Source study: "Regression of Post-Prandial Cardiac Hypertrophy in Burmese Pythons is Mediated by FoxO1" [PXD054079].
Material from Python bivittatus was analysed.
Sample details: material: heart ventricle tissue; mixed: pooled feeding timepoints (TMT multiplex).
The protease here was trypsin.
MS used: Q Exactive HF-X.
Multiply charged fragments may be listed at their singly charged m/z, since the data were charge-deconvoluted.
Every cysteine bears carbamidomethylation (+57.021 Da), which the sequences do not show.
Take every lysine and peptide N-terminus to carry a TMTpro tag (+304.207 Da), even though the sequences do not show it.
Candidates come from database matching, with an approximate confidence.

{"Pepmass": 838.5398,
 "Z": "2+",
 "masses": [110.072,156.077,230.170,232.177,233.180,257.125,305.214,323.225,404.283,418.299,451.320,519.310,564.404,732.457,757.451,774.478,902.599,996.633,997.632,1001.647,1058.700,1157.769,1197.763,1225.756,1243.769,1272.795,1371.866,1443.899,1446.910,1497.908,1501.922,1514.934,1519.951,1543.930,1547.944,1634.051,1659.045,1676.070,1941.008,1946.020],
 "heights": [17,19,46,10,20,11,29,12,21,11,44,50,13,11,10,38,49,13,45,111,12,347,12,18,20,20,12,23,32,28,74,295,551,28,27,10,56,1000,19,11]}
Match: VDVRPQLLK 99%
Formula: C64[13C]14H136N16[15N]4O19 | Theoretical neutral mass: 1675.0642 Da | Protein: Heterochromatin protein 1-binding protein 3 (HP1BP3, A0A9F5N4C3) | Protein positions: 291-299 | Measured neutral mass: 1675.065 Da | Stretches of unproven order: P5-L7
Annotation: 1676.070 parent+ | 1157.769 y7+ | 519.310 b2+ | 902.599 y5+ | 451.320 y1+ | 774.478 b4+ | 305.214 tag ion | 404.283 b1+ | 1272.795 y8+ | 1225.756 b8+ | 564.404 y2+ | 1197.763 a8+ | 1058.700 y6+ | 757.451 b4-NH3+